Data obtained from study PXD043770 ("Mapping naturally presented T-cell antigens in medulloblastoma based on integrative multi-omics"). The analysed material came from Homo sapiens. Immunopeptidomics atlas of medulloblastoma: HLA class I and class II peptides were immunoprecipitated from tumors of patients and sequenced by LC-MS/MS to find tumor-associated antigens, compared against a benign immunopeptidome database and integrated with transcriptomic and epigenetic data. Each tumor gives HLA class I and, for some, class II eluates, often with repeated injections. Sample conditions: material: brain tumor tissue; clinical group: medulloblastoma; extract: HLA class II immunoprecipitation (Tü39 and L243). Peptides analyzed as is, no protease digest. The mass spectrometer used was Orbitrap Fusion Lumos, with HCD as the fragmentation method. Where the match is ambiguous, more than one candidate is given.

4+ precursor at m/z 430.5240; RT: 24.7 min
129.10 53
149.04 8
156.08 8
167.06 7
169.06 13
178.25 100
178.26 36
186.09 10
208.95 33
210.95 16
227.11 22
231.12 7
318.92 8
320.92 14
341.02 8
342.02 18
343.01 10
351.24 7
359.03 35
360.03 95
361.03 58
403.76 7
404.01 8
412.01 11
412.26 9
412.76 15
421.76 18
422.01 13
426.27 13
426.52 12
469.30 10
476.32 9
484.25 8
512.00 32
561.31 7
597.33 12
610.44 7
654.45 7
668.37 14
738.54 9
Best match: GQKVRLLKKALEKHA (prob. 90%)
Elemental formula: C77H139N25O19
Error: -0.6 ppm
Share of listed intensity explained: 19%
Bond coverage: 6 of 14
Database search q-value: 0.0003
Protein: Procollagen-lysine,2-oxoglutarate 5-dioxygenase 1 (PLOD1, Q02809)
Precursor neutral mass: 1718.067 Da
Marked peaks: 227.11: y2, 484.25: y4, 597.33: y5, 668.37: y6, 469.30: y12^3, 512.00: y13^3, 186.09: b2, 351.24: b9^3, 169.06: b2-NH3, 426.27: precursor-NH3^4, 426.52: precursor-NH3^4 iso1